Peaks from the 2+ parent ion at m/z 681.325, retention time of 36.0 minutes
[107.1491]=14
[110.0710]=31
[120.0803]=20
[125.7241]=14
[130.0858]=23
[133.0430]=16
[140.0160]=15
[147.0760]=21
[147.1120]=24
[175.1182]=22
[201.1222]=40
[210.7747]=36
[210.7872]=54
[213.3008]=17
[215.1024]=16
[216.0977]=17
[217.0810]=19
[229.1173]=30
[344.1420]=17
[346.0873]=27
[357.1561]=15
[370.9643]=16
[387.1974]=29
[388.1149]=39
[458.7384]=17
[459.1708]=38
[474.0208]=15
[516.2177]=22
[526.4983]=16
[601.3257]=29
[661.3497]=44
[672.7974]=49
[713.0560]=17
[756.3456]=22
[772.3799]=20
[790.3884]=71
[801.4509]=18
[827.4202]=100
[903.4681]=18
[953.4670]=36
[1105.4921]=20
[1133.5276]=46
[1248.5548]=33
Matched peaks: 130.0858 -> y1-NH3, 147.1120 -> y1, 201.1222 -> a2, 229.1173 -> b2, 344.1420 -> b3, 346.0873 -> int DDD, 459.1708 -> b4, 661.3497 -> y6, 772.3799 -> y7-H2O, 790.3884 -> y7, 903.4681 -> y8, 1133.5276 -> y10, 1248.5548 -> y11
Peptide call: IDDDIEGLNTEK 0.99
Modifications: none
Monoisotopic mass: 1360.6358 Da
Backbone bonds with an ion: 7 of 11
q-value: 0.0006
From protein: Ankyrin repeat domain-containing protein 36B-like (LOC116300812, A0A6P8IFX8)
Protein positions: 566-577
Looks chimeric with: QEM(+15.99)MPETLPDR [z=2] - 175.1182 -> y1, 387.1974 -> y3, 601.3257 -> y5, 827.4202 -> y7, 1105.4921 -> y9

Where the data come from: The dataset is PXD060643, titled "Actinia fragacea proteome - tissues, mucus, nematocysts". Organism: Actinia fragacea. For digestion, trypsin was used. The spectra were recorded on Q Exactive HF.